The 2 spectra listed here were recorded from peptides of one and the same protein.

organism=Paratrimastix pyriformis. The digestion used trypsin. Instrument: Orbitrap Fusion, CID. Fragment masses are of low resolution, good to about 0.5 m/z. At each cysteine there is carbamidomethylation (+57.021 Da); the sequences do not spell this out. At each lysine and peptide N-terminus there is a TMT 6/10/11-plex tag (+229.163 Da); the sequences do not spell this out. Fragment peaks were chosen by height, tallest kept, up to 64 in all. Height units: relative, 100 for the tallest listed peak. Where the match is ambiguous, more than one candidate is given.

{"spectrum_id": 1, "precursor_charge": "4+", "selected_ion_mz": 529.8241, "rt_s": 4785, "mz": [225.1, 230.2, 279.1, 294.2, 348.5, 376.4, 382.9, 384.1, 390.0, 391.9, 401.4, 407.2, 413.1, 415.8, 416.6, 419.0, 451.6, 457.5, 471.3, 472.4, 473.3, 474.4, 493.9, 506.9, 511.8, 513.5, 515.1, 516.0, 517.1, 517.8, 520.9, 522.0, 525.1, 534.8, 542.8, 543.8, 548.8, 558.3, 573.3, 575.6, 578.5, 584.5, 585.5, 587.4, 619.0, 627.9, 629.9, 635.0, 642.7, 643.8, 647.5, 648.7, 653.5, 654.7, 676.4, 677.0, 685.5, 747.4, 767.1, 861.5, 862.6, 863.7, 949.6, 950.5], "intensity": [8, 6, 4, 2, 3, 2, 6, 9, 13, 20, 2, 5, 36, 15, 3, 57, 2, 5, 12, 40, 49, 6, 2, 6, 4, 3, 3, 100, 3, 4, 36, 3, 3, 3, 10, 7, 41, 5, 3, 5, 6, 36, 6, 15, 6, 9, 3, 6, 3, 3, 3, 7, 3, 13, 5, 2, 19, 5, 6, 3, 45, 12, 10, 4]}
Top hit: IQIYDSHSLKPK [0.99]
Peak assignments:
y1	376.4
y6^3+	390.0
y3^2+	415.8
y7^3+	419.0
b2	471.3
y4^2+	472.4
y2	473.3
y2 isotope	474.4
y5^2+	516.0
b10^3+	548.8
b3 or y6^2+	584.5
b8^2+	587.4
y7^2+	627.9
y8^2+	685.5
y9^2+	767.1
b5	862.6
b5 isotope	863.7
b6	949.6
b6 isotope	950.5

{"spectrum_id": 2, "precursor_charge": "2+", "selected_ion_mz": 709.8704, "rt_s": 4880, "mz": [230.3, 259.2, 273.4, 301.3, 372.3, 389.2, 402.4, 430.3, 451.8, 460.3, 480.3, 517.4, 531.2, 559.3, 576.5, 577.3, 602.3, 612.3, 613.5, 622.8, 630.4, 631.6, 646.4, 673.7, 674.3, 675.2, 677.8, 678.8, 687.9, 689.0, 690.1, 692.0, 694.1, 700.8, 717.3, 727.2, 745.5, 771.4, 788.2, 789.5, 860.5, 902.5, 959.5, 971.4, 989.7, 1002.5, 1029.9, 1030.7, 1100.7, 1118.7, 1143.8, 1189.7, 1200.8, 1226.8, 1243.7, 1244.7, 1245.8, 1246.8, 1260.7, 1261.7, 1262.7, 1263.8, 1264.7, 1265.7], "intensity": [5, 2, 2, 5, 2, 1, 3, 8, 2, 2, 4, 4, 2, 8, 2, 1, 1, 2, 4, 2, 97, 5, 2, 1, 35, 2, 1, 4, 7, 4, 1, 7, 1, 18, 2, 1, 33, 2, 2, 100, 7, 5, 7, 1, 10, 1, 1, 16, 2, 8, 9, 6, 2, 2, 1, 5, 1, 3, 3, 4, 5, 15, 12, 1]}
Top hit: AEEDDLGALTR [0.99]
Peak assignments:
a1	273.4
b1	301.3
a2	402.4
b2	430.3
y5	517.4
b3	559.3
y6-NH3	613.5
y6	630.4
b4	674.3
b4 isotope	675.2
precursor-H2O^2+	700.8
y7	745.5
b5	789.5
y8	860.5
b6	902.5
b7	959.5
y9	989.7
b8	1030.7
y10	1118.7
b9	1143.8
b10	1244.7
b10 isotope	1245.8

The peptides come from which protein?
U3 small nucleolar RNA-associated protein 15 (PAPYR_1865, A0ABQ8UVH2).

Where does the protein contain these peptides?
IQIYDSHSLKPK (96-107), AEEDDLGALTR (369-379).

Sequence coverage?
23 of 606 residues covered (4%).